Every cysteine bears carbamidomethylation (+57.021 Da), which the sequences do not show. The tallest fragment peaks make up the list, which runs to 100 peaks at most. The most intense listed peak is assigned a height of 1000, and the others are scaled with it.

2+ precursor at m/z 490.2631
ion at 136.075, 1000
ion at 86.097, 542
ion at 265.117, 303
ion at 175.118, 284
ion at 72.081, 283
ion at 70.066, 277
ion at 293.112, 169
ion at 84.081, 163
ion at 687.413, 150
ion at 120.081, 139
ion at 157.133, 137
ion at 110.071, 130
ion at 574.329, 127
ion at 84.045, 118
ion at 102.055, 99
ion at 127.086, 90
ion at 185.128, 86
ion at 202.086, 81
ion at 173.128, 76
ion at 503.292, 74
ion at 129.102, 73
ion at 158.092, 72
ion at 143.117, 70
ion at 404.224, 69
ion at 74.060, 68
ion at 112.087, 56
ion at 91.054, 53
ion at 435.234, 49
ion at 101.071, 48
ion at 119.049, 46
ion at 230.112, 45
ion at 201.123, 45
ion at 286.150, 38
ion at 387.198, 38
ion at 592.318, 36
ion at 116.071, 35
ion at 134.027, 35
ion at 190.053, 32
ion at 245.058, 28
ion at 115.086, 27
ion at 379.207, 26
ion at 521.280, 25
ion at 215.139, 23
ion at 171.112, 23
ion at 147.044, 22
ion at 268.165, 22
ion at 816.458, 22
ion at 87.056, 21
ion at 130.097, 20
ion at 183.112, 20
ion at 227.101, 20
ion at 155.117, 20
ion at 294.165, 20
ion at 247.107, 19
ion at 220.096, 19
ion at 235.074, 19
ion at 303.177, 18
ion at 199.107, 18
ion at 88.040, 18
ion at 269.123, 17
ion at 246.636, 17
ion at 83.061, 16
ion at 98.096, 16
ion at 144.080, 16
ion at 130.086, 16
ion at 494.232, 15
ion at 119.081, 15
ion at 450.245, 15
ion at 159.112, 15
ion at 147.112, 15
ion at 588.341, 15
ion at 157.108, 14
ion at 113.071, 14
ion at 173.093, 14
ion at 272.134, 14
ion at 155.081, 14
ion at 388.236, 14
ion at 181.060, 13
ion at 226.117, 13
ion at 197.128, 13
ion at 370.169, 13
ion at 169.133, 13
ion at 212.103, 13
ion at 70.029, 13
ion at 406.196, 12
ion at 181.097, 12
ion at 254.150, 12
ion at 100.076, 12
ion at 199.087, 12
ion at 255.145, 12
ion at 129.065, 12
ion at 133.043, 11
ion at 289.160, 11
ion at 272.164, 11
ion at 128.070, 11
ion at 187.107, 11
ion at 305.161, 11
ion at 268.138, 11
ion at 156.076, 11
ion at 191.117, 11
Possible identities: {"YQ(deam)LAVTQR": "confident"}
Theoretical neutral mass: 978.5134 Da | Explained intensity: 64% | Bonds covered: 7 of 7 | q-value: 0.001 | Source protein: Amine oxidase (LOC140685357, A0A6J3B5F3) | Measured neutral mass: 978.512 Da
Assigned peaks:
y1	175.118
y2	303.177
y3	404.224
y4	503.292
y5	574.329
y6	687.413
y7	816.458
b2	293.112
b3	406.196
y1-H2O	157.108
y1-NH3	158.092
y2-NH3	286.150
y3-NH3	387.198
a2	265.117
int. AV-CO	143.117
int. LA-CO	157.133
int. AV	171.112
int. VT-CO	173.128
int. VT-H2O	183.112
int. LA	185.128
int. VT	201.123
int. TQ-H2O	212.103
int. TQ	230.112
V immonium	72.081
T immonium	74.060
Q-NH3 immonium	84.045
L/I immonium	86.097
Q immonium	101.071
R-NH3 immonium	112.087
Y immonium	136.075

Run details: Material from Vicugna pacos was analysed. Fluids centrifuged and filtered; 20 µg protein run into 10% SDS-PAGE, Coomassie stained, lane excised, reduced, alkylated, trypsin in-gel digested, Zip-Tip C18 desalted; nanoLC (EASY-nLC 1000) on Q Exactive, data-dependent MS/MS. Sample conditions: material: follicular fluid; time: preovulatory (7-9 mm follicles). Proteins were proteolysed with trypsin. Instrument: Q Exactive; fragmentation: HCD.